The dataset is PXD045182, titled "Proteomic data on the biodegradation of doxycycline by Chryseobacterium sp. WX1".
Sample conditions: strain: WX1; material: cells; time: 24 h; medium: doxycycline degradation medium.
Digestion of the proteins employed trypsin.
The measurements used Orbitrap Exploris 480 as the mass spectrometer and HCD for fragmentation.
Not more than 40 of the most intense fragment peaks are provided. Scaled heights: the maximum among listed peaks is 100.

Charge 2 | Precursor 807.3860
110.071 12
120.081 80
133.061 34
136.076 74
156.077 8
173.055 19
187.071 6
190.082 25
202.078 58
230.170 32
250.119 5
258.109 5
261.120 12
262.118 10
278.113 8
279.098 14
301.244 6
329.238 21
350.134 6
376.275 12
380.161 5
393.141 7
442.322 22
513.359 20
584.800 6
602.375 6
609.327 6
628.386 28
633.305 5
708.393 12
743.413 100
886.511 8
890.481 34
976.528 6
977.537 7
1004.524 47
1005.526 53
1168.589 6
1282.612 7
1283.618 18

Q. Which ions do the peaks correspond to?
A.
- 133.061: y1+
- 190.082: y2+
- 261.120: y3+
- 329.238: b1+
- 442.322: b2+
- 513.359: b3+
- 628.386: b4+
- 743.413: b5+
- 890.481: b6+
- 1004.524: b7+
- 1282.612: b9+
- 173.055: y2-NH3+
- 301.244: a1+
- 976.528: a7+
- 187.071: internal-AD
- 250.119: internal-NY-CO
- 258.109: internal-DAA
- 262.118: internal-FN
- 278.113: internal-NY
- 279.098: internal-YD
- 350.134: internal-YDA
- 393.141: internal-NYD
- 120.081: imm. F
- 136.076: imm. Y
- 230.170: whole tag
- 977.537: a7+ isotope
- 1005.526: b7+ isotope

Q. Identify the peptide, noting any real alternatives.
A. (+229.16)-VLADDFNYDAAGN (99%)

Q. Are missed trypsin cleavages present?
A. No missed cleavages.